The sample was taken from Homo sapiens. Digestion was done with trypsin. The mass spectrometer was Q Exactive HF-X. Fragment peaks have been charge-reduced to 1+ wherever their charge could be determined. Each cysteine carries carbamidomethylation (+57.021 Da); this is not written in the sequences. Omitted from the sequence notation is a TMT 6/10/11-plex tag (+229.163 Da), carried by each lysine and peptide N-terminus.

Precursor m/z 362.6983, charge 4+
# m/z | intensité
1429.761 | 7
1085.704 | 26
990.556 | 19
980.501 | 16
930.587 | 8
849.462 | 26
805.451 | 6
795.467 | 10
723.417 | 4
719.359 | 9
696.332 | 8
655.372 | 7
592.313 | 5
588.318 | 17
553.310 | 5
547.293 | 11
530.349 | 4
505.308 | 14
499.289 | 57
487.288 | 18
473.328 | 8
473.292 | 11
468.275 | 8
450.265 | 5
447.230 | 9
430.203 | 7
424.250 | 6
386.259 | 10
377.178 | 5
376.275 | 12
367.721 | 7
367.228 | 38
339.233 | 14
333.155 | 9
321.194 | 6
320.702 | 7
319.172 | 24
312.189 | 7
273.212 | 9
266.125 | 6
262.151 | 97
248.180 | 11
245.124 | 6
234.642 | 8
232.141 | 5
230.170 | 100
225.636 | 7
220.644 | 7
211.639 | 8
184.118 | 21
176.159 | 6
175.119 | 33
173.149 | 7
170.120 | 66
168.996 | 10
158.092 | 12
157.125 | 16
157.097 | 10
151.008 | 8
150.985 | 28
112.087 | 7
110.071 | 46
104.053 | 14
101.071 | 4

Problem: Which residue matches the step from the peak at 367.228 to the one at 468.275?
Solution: The interval measures 101.047 and matches threonine (T), residue mass 101.048.

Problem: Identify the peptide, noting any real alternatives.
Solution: HTMDKDSR [high]

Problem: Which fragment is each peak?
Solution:
  104.05 imm M
  110.07 imm H
  112.09 imm R-NH3
  158.09 y1-NH3
  175.12 y1
  184.12 b1++
  225.64 b2-H2O++
  230.17 cleaved tag
  234.64 b2++
  245.12 y2-NH3
  262.15 y2
  339.23 a1
  367.23 b1
  367.72 y4++
  377.18 y3
  450.27 b2-H2O
  468.28 b2
  588.32 internal-DKD
  696.33 b4-H2O
  719.36 internal-MDKD
  849.46 y5
  980.50 y6

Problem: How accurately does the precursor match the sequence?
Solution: -1.0 ppm, based on a calculated m/z of 362.6986.

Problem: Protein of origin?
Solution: Serine/threonine-protein kinase WNK1 (WNK1, Q9H4A3), residues 59 to 66.

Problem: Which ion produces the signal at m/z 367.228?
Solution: m/z 367.228 is due to b1, that is, the first residue (H), charge 1+.

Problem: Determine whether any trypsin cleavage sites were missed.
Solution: 1 skipped, after K5.